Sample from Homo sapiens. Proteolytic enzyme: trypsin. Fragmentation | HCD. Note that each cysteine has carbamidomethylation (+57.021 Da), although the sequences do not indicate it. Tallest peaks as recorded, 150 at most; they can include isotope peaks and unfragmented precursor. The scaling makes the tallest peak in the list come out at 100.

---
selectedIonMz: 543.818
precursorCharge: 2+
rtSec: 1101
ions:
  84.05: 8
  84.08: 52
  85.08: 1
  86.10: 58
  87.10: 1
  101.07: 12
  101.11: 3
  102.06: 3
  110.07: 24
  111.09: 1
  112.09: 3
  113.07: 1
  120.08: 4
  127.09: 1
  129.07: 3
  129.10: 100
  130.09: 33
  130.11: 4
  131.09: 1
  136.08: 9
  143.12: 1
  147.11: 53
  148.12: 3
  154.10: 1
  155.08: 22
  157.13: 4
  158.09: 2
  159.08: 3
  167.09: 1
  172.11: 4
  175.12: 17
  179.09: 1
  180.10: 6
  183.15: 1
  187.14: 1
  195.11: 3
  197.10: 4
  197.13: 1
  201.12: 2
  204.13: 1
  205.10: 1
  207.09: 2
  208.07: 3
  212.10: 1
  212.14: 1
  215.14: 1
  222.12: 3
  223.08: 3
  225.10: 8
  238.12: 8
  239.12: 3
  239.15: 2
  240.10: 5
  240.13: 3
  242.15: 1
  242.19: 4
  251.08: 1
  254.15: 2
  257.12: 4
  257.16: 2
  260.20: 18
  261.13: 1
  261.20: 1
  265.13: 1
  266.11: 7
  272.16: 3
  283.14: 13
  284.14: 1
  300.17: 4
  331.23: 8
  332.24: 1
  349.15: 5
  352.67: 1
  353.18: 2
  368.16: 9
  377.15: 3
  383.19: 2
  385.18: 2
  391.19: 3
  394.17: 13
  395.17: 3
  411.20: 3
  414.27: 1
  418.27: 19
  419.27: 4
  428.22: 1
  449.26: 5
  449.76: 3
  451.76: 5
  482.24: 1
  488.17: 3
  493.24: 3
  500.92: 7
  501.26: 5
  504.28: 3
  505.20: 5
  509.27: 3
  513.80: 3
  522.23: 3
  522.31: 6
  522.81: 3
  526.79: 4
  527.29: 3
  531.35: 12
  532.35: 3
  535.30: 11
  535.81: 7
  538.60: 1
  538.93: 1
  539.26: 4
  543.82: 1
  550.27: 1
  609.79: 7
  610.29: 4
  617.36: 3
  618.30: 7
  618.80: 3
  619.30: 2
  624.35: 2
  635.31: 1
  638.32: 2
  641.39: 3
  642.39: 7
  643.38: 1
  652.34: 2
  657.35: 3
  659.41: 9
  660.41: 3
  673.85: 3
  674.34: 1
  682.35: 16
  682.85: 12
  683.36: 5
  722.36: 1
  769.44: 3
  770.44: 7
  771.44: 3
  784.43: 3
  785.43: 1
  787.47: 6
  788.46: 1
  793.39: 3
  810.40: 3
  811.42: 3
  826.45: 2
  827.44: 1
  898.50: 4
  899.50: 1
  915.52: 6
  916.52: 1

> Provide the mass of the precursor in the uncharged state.
The expression (m/z − 1.00728) × 2 evaluates to 1085.621 Da.

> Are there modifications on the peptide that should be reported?
Affirmative: carbamylation on the N-terminus.

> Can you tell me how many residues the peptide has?
Residue count: 9.

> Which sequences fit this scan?
(carb)-KQQQLSALK (confidence 99%)

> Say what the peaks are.
* 84.05 = imm Q-NH3
* 84.08 = imm K-NH3
* 85.08 = imm K-NH3 isotope
* 86.10 = imm L/I
* 87.10 = imm L/I isotope
* 101.07 = imm Q
* 101.11 = imm K
* 129.10 = y1-H2O
* 130.09 = y1-NH3
* 130.11 = y1-H2O isotope
* 131.09 = y1-NH3 isotope
* 147.11 = y1
* 148.12 = y1 isotope
* 172.11 = b1
* 201.12 = y4-NH3++
* 242.19 = y2-H2O
* 254.15 = internal-LSA-H2O
* 260.20 = y2
* 261.20 = y2 isotope
* 272.16 = internal-LSA
* 283.14 = b2-NH3
* 284.14 = b2-NH3 isotope
* 300.17 = b2
* 331.23 = y3
* 332.24 = y3 isotope
* 385.18 = internal-QQQ
* 411.20 = b3-NH3
* 418.27 = y4
* 419.27 = y4 isotope
* 428.22 = b3
* 449.26 = y8-H2O++
* 449.76 = y8-H2O++ isotope
* 531.35 = y5
* 532.35 = y5 isotope
* 535.30 = parent-NH3++
* 535.81 = parent-NH3++ isotope
* 539.26 = b4-NH3
* 641.39 = y6-H2O
* 652.34 = b5-NH3
* 659.41 = y6
* 660.41 = y6 isotope
* 770.44 = y7-NH3
* 787.47 = y7
* 810.40 = b7-NH3
* 898.50 = y8-NH3
* 899.50 = y8-NH3 isotope
* 915.52 = y8
* 916.52 = y8 isotope